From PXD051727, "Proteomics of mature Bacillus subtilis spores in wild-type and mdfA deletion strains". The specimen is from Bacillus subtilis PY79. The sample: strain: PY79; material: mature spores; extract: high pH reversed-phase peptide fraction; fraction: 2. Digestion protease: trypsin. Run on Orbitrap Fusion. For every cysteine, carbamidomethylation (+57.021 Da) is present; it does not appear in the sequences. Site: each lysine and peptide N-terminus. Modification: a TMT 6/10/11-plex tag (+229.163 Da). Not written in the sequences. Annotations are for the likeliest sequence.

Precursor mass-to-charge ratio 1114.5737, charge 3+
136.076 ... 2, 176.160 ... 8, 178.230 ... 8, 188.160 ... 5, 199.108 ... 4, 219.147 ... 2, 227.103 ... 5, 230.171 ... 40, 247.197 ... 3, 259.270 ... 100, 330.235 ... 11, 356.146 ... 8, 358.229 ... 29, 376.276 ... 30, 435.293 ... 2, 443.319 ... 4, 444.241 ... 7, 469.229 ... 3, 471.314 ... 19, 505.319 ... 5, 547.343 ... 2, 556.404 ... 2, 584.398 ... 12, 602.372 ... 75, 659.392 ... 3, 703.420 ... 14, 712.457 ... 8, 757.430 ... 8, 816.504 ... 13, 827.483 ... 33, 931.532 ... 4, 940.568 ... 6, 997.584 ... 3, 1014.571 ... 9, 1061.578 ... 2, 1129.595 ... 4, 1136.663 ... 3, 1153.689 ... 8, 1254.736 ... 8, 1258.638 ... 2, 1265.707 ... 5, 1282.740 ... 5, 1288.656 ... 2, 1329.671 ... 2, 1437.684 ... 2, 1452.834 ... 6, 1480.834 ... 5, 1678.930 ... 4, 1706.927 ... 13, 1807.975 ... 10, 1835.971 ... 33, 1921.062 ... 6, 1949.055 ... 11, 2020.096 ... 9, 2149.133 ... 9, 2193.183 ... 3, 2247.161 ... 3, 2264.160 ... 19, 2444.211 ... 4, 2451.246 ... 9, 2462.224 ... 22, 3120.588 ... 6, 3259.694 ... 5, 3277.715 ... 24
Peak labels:
* 376.276 = y1 +K
* 505.319 = y2 +E
* 602.372 = y3 +P
* 703.420 = y4 +T
* 816.504 = y5 +L
* 931.532 = y6 +D
* 358.229 = b1 +Q
* 471.314 = b2 +L
* 584.398 = b3 +L
* 712.457 = b4 +Q
* 827.483 = b5 +D
* 940.568 = b6 +L
* 997.584 = b7 +G
* 1153.689 = b8 +R
* 1282.740 = b9 +E
* 1480.834 = b11 +PT
* 1706.927 = b13 +PE
* 1835.971 = b14 +E
* 1949.055 = b15 +I
* 2020.096 = b16 +A
* 2149.133 = b17 +E
* 2264.160 = b18 +D
* 1014.571 = y7-64
* 1129.595 = y8-64
* 1258.638 = y9-64
* 1329.671 = y10-64
* 2451.246 = y20-64
* 1136.663 = b8-17
* 1265.707 = b9-17
* 2462.224 = b20-64
* 330.235 = a1
* 443.319 = a2
* 556.404 = a3
* 1254.736 = a9
* 1452.834 = a11
* 1678.930 = a13
* 1807.975 = a14
* 1921.062 = a15
* 199.108 = int PT
* 227.103 = int EP
* 356.146 = int PEE
* 469.229 = int PEEI
* 230.171 = cleaved tag
Assignment: QLLQDLGREPTPEEIAEDM[+15.9949]DLTPEK
How sure: near certain
Formula: C138[13C]8H239N33[15N]2O51S; Theoretical neutral mass: 3340.7114 Da; Error: -3.6 ppm; Matched intensity: 73%; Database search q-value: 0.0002; Protein's organism: Bacillus subtilis; Neutral mass: 3340.699 Da; Stretches of unproven order: P10-T11, P12-E13